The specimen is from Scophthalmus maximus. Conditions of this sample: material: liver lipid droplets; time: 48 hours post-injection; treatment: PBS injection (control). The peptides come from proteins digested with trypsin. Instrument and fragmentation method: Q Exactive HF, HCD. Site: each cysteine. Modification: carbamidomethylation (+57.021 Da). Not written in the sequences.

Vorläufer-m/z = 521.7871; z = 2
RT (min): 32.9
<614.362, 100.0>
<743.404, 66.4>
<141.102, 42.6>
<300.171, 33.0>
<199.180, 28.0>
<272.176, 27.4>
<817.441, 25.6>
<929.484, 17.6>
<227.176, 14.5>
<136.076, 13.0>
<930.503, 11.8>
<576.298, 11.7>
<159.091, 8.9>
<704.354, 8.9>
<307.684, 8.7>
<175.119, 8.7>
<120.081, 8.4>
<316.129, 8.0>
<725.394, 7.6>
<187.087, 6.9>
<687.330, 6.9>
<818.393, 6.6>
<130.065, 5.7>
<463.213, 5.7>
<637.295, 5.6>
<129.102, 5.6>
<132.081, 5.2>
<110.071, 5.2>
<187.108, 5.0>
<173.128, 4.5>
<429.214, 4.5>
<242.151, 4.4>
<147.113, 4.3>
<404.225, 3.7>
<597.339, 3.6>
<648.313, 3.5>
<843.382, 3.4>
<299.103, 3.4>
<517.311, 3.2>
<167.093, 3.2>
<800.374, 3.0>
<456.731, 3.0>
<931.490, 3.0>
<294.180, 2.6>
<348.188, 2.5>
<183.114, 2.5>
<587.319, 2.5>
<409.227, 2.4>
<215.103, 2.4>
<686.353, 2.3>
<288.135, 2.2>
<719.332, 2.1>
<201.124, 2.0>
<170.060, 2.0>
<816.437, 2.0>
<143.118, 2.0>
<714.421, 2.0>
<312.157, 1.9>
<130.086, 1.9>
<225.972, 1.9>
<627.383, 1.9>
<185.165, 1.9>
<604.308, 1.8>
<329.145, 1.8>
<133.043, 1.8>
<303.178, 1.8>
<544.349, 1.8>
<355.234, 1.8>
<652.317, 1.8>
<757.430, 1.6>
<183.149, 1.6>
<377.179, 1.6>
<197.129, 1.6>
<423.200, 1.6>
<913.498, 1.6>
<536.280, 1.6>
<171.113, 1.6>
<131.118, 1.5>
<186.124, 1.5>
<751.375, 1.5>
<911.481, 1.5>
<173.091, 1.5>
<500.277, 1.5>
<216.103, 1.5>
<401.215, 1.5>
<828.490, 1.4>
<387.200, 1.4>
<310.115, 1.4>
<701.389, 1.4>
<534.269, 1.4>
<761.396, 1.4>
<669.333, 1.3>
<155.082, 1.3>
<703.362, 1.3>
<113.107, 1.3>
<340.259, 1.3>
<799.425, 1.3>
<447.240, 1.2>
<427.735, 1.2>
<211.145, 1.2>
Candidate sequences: {"IWEPLTQR": "secure"}
PTMs: none; Matched intensity: 48%; Cleavages seen: 7 of 7; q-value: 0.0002; Neutral mass: 1041.560 Da
Peak annotations: [(159.091, "imm. W"), (175.119, "y1"), (183.149, "internal PL-CO"), (211.145, "internal PL"), (272.176, "a2"), (288.135, "internal WE-CO"), (300.171, "b2"), (303.178, "y2"), (307.684, "y5++"), (316.129, "internal WE"), (387.200, "y3-NH3"), (401.215, "a3"), (404.225, "y3"), (429.214, "b3"), (456.731, "y7-NH3++"), (517.311, "y4"), (597.339, "y5-NH3"), (614.362, "y5"), (725.394, "y6-H2O"), (743.404, "y6"), (911.481, "y7-H2O"), (929.484, "y7")]